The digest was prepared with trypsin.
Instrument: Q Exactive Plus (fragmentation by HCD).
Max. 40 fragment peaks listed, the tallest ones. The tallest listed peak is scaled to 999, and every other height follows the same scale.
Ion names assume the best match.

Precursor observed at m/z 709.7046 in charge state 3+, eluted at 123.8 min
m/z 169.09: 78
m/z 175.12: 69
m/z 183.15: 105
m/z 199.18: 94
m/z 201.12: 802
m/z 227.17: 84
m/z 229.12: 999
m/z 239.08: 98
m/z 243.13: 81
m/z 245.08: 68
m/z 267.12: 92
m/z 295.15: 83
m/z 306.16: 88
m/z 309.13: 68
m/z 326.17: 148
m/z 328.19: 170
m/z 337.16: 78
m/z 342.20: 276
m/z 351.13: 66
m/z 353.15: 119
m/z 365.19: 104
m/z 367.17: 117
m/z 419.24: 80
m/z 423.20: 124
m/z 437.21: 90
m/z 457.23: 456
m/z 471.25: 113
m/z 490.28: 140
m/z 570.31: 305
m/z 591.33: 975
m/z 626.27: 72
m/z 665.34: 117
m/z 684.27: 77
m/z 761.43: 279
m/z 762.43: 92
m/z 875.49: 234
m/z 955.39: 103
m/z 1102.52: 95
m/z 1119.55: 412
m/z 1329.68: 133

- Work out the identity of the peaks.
  175.12 (y1 +R); 306.16 (y2 +M); 419.24 (y3 +L); 490.28 (y4 +A); 591.33 (y5 +T); 761.43 (y7 +GI); 875.49 (y8 +N); 1119.55 (y10 +DE); 1329.68 (y12 +PI); 665.34 (y12^2+); 229.12 (b2 +DI); 328.19 (b3 +V); 457.23 (b4 +E); 570.31 (b5 +L); 1102.52 (y10-NH3); 201.12 (a2); 199.18 (LI-CO internal); 227.17 (LI internal); 243.13 (EL internal); 245.08 (DE internal); 326.17 (IDP internal); 342.20 (IVE internal); 471.25 (ELID internal)

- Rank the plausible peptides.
  DIVELIDPIDENGITALMR
ID confidence: 0.99

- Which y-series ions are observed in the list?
  y1, y2, y3, y4, y5, y7, y8, y10 and y12.